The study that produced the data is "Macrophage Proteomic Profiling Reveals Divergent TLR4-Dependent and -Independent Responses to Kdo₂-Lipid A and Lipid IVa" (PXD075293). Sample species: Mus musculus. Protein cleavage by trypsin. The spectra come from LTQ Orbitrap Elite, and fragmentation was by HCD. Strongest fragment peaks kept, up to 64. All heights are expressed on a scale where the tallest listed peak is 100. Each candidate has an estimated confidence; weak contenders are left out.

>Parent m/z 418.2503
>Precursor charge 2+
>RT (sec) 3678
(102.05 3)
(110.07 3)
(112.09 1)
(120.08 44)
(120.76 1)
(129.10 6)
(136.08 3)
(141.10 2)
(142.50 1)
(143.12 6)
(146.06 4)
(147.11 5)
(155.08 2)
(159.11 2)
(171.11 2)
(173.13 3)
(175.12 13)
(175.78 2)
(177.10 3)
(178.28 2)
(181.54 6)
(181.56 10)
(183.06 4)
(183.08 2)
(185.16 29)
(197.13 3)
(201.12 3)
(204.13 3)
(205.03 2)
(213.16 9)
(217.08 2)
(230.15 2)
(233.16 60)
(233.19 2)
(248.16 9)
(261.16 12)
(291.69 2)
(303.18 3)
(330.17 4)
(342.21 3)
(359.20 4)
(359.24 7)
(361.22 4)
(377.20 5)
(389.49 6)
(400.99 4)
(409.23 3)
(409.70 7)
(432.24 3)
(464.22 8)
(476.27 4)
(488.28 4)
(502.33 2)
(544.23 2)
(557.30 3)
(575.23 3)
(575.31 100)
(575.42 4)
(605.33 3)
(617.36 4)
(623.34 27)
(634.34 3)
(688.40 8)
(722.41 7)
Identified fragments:
147.11 → y1
248.16 → y2
377.20 → y3
476.27 → y4
623.34 → y5
722.41 → y6
213.16 → b2
129.10 → y1-18
230.15 → y2-18
359.20 → y3-18
605.33 → y5-18
342.21 → b3-18
185.16 → a2
330.17 → VET internal
102.05 → immonium E
120.08 → immonium F
First choice: IVFVETK
Est. probability: 50%
Lower-ranked matches: LVFVETK, probability 50%
These differ only by I and L, which have the same mass.
Precursor neutral mass: 834.486 Da